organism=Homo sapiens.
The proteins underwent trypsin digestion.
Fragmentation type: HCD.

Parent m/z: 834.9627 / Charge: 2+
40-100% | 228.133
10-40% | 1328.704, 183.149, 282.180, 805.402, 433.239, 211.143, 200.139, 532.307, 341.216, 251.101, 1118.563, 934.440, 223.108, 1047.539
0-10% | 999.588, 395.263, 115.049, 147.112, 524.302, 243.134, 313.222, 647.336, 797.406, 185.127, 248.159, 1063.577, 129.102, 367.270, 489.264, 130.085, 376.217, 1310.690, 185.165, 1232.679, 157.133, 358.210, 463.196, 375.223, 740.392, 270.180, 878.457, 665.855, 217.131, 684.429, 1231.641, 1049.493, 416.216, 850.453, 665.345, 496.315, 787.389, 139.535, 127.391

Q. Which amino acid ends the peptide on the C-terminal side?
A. Lysine [K].

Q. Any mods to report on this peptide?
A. Yes, it carries carbamylation on the N-terminus.

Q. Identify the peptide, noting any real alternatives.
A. (+43.01)-ALIPLALEGTDVGQTK (0.99)

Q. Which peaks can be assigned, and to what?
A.
y1 +K: 147.11
y2 +T: 248.16
y3 +Q: 376.22
y4 +G: 433.24
y5 +V: 532.31
y6 +D: 647.34
y8 +GT: 805.40
y9 +E: 934.44
y11 +AL: 1118.56
y12 +L: 1231.64
y13 +P: 1328.70
b1 +(+43.01)-A: 115.05
b2 +L: 228.13
b3 +I: 341.22
y1-18: 129.10
y1-17: 130.09
y3-18: 358.21
y4-17: 416.22
y8-18: 787.39
y13-18: 1310.69
a2: 200.14
a3: 313.22
int(LA-28): 157.13
int(IP-28): 183.15
int(LA): 185.13
int(IP): 211.14
int(LE): 243.13
int(PLA): 282.18
int(IPLA): 395.26
int(PLALE): 524.30

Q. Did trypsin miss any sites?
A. No missed sites.